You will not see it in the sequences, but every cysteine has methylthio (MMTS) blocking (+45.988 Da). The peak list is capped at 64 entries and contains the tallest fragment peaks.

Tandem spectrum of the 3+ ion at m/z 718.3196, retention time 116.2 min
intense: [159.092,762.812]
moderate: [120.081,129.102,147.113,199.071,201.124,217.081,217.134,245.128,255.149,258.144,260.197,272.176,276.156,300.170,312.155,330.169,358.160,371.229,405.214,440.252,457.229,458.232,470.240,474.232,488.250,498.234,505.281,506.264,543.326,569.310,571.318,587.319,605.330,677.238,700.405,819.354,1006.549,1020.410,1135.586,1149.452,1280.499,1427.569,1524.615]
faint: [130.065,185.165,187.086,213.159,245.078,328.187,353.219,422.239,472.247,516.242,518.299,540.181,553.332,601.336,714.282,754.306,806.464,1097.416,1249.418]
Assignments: y_1 +K 147.113, y_2 +E 276.156, y_4 +CD 540.181, y_5 +H 677.238, y_8 +TEL 1020.410, y_9 +E 1149.452, y_10 +M 1280.499, y_11 +F 1427.569, y_11(2+) 714.282, y_12 +P 1524.615, y_12(2+) 762.812, y_13(2+) +L 819.354, b_2 +ES 217.081, b_3 +I 330.169, b_4 +W 516.242, y_1-18 129.102, y_2-18 258.144, y_3-18(2+) 187.086, y_12-17(2+) 754.306, b_2-18 199.071, b_3-18 312.155, b_4-18 498.234, a_4 488.250, internal-SI 201.124, internal-PF-28 217.134, internal-DE 245.078, internal-PF 245.128, internal-IW-28 272.176, internal-IW 300.170, imm. F 120.081, imm. W 159.092
Best hit: ESIWLPFMETELHCDEK
How sure: 99%
Modifications: only the fixed ones; Mass error: +2.5 ppm; Explained intensity: 61%; Cleavages seen: 12 of 16; From protein: Serine hydrolase RBBP9 (Rbbp9, O88350); Organism: Rattus norvegicus; Neutral mass: 2151.937 Da; Stretches of unproven order: E1-S2, T10-L12, C14-D15

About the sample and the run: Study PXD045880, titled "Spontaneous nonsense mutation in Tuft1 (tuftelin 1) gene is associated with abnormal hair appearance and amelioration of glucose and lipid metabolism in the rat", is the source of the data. The biological material was derived from Rattus norvegicus. Conditions of this sample: strain: BXH6 recombinant inbred; material: liver; genotype: wild type. The digest was prepared with trypsin. Acquired on Orbitrap Exploris 480 with HCD.